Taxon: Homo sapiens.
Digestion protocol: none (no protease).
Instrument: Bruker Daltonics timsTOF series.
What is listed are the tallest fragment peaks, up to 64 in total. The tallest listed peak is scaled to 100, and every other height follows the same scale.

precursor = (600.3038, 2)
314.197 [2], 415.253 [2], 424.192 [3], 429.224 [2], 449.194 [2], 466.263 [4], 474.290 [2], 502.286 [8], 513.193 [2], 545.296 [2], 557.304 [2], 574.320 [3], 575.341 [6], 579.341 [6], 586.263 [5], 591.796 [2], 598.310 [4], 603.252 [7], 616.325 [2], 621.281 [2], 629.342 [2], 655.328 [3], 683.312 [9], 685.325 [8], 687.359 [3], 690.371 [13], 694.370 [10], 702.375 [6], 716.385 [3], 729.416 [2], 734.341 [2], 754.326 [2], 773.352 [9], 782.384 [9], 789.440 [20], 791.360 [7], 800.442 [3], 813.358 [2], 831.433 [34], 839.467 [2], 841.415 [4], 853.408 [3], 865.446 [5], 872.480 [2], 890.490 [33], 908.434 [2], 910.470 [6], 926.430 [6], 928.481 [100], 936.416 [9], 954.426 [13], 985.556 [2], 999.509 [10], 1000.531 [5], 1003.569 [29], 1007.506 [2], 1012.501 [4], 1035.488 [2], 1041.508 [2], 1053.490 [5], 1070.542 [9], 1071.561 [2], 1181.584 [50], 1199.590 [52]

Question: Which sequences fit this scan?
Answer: EAAPHDIGYVK (0.99)

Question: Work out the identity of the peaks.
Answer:
449.194 → internal DIGY
466.263 → y4
579.341 → y5
591.796 → p-NH3^2+
603.252 → b6-H2O
683.312 → internal PHDIGY
694.370 → y6
734.341 → b7
773.352 → b8-H2O
791.360 → b8
831.433 → y7
910.470 → y8-H2O
926.430 → a9
928.481 → y8
936.416 → b9-H2O
954.426 → b9
999.509 → y9
1035.488 → b10-H2O
1053.490 → b10
1070.542 → y10
1071.561 → y10 13C
1199.590 → p

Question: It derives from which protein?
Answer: N-acetyl-D-glucosamine kinase (NAGK, Q9UJ70), residues 175 to 185.

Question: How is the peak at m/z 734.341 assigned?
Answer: The ion b7 accounts for m/z 734.341: the first 7 residues (EAAPHDI), charge 1+.

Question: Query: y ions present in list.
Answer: y4, y5, y6, y7, y8, y9 and y10.

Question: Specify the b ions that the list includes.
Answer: b7, b8, b9 and b10.